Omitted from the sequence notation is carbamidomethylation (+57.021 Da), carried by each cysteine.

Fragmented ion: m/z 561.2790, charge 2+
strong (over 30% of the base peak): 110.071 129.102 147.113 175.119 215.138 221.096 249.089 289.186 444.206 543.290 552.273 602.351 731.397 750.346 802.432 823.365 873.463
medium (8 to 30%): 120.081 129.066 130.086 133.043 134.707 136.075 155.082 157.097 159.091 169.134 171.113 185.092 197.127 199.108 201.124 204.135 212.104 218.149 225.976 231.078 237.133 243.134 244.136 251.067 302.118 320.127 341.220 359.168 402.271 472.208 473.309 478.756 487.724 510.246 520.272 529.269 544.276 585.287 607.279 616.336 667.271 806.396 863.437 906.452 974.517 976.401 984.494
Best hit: M(+15.99)TAAEEALAAK
Posterior probability: 99%
Other candidates: none
Modifications: oxidation on M1
Intensity explained: 46%
Cleavages seen: 10 of 10
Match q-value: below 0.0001
Observed mass: 1120.543 Da
Peak identities: y1-H2O 129.102 | y1-NH3 130.086 | y1 147.113 | b2-CH4SO 185.092 | y2-NH3 201.124 | y2 218.149 | a2 221.096 | b2-H2O 231.078 | b2 249.089 | y3 289.186 | b3-H2O 302.118 | b3 320.127 | y4 402.271 | y5 473.309 | y10-H2O++ 478.756 | parent-H2O++ 552.273 | y6 602.351 | y7 731.397 | y8 802.432 | y9 873.463 | y10 974.517

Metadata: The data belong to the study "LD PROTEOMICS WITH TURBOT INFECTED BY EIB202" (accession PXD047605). Organism: Scophthalmus maximus. Sample details: material: liver lipid droplets; time: 48 hours post-injection; treatment: PBS injection (control). The digestion used trypsin. Spectra were acquired by HCD fragmentation; the instrument was Q Exactive HF.